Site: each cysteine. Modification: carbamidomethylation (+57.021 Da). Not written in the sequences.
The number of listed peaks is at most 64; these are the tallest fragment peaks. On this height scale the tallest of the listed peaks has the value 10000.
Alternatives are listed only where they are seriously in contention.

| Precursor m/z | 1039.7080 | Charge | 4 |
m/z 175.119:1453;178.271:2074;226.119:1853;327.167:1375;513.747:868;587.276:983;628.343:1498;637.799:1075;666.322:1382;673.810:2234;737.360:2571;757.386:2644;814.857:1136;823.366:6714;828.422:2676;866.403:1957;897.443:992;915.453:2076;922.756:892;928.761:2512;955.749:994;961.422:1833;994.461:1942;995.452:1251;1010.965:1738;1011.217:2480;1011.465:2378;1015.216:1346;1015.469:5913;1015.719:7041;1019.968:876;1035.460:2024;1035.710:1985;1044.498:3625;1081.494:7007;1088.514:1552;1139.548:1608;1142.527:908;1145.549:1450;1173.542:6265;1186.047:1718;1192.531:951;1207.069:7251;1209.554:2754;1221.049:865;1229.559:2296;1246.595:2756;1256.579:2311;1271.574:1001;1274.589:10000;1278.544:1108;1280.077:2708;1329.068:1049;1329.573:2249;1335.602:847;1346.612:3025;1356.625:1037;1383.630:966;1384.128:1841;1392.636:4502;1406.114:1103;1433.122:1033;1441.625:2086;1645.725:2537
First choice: TDRVGVEASEETPQTSSSSARPGT[+79.9663]PSDHQSQEASQFER
Probability correct: 0.80
Other candidates: TDRVGVEASEETPQTSSS[+79.9663]SARPGTPSDHQSQEASQFER (prob. 0.05); TDRVGVEASEETPQTSSSS[+79.9663]ARPGTPSDHQSQEASQFER (prob. 0.05)
Same sequence; the site is what is uncertain.
Fragment assignments for the leading candidate:
b12 1274.589
b24-H3PO4++ 1207.069
precursor-H3PO4++++ iso2 1015.719
y9 1081.494
y14++ 823.366
b11 1173.542
precursor-H3PO4++++ iso1 1015.469
y26-H3PO4++ 1392.636
b10 1044.498
y11 1346.612
a12 1246.595
y10 1209.554
y24-H3PO4++ 1280.077
b8 828.422
b7 757.386
y6 737.360
y14 1645.725
b12-H2O 1256.579
y23-H3PO4++ 1229.559
y24++ iso1 1329.573
y11++ 673.810
y26++ 1441.625
b9 915.453
precursor-NH3++++ 1035.460
precursor-NH3++++ iso1 1035.710
y7 866.403
y8 994.461
y3++ 226.119
y26+++ 961.422
y22-H3PO4++ 1186.047
b21++ 1088.514
b6 628.343
y1 175.119
a11 1145.549
y5 666.322
internal TPQ 327.167
precursor-H3PO4++++ 1015.216
y8 iso1 995.452
y14-NH3++ 814.857
y23++ 1278.544
b12++ 637.799
y24++ 1329.068
b27-H3PO4++ 1356.625
y26-NH3++ 1433.122
b9-H2O 897.443
b11++ 587.276
y10-NH3 1192.531
y21-H3PO4++ 1142.527
y18-H3PO4++ 1019.968
b10-H2O++ 513.747

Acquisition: The study covers Saccharomyces cerevisiae and Homo sapiens. Sample conditions: extract: phosphopeptides (Fe(III)-IMAC enrichment). These spectra were measured on Orbitrap Fusion Lumos.